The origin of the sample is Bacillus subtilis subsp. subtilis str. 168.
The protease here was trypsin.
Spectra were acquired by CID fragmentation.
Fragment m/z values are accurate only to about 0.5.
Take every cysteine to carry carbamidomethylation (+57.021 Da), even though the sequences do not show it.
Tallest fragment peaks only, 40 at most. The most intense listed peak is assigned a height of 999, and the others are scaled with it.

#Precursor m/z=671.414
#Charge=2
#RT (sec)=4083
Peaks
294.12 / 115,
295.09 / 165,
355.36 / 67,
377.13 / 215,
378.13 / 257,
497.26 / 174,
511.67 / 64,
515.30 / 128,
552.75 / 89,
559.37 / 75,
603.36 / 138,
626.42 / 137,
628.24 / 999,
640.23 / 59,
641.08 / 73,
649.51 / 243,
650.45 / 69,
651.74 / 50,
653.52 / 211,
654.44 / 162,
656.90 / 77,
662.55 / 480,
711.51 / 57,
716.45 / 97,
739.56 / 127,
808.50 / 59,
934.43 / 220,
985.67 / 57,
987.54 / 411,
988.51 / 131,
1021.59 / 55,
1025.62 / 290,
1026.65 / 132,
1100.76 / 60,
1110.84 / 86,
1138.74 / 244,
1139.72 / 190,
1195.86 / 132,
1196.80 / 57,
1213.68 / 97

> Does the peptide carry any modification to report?
No, none to report.

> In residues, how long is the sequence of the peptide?
Number of residues: 14.

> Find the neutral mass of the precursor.
In daltons, 1340.813, from (m/z − 1.00728) × 2.

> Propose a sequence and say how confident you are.
SLRIGVIGTGAIGK
Confidence: 99%

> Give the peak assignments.
ion	m/z
y13++	628.24
precursor-H2O++	662.55
b11+	1025.62
b12+	1138.74
b12+ iso1	1139.72
y7+	603.36
b6+	626.42
b11+ iso1	1026.65
b13+	1195.86
b7+	739.56
y8+	716.45
a7+	711.51
b13+ iso1	1196.80
y11+	985.67

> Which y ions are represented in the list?
y7, y8, y11 and y13.